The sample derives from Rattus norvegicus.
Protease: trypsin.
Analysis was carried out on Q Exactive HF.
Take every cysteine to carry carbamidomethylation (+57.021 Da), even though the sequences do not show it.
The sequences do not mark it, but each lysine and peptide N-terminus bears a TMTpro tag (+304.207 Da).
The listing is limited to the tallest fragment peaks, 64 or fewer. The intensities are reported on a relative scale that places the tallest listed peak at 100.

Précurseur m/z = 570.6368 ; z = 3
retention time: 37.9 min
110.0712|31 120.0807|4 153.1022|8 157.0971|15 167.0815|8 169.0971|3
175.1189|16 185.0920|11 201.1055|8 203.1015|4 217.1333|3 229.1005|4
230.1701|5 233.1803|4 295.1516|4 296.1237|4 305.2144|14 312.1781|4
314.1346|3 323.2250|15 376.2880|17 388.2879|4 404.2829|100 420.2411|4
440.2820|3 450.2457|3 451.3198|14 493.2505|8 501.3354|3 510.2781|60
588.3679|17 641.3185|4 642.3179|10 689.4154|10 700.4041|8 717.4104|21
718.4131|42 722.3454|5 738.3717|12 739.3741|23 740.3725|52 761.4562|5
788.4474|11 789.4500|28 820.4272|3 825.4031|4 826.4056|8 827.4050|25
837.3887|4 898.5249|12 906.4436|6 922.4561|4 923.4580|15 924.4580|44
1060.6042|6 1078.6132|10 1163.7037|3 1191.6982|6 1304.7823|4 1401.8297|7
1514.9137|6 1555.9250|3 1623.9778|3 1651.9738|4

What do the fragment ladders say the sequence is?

For precursor m/z 570.6368 and charge 3+: neutral mass 1708.889 Da.

y-ion ladder, read starting at the C-terminus, from H2O plus a proton (19.018):
y1 175.1189: +156.1011 = R
y2 312.1781: +137.0592 = H
y4 510.2781: +198.1000 = tentatively P + T, order unknown
y5 641.3185: +131.0404 = M
y6 738.3717: +97.0532 = P
y7 825.4031: +87.0314 = S
y8 922.4561: +97.0530 = P
Beyond the last y ion, up to the whole peptide (MH+): 787.44 = a gap (residues unknown)

Here is the b series, read from the N-terminus and starting from a proton (1.007):
b1 404.2829: +403.2756 = V with the terminal +304.21
b2 501.3354: +97.0525 = P
b3 588.3679: +87.0325 = S
b4 717.4104: +129.0425 = E
b5 788.4474: +71.0370 = A

Together the steps give VPSEAPSPM[198.1000 Da]HR, with each open stretch written as its mass.

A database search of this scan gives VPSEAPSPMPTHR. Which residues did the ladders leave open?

PT accounts for the 198.1000 gap (calc. 198.100).
Peptide mass: 1708.889 Da (calculated).

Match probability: 99%
Explained peaks:
  110.0712 imm. H
  175.1189 y1
  295.1516 y2-NH3
  296.1237 int. PSE-H2O
  305.2144 cleaved tag
  312.1781 y2
  314.1346 int. PSE
  376.2880 a1
  404.2829 b1
  493.2505 y4-NH3
  501.3354 b2
  510.2781 y4
  588.3679 b3
  641.3185 y5
  689.4154 a4
  717.4104 b4
  738.3717 y6
  788.4474 b5
  825.4031 y7
  922.4561 y8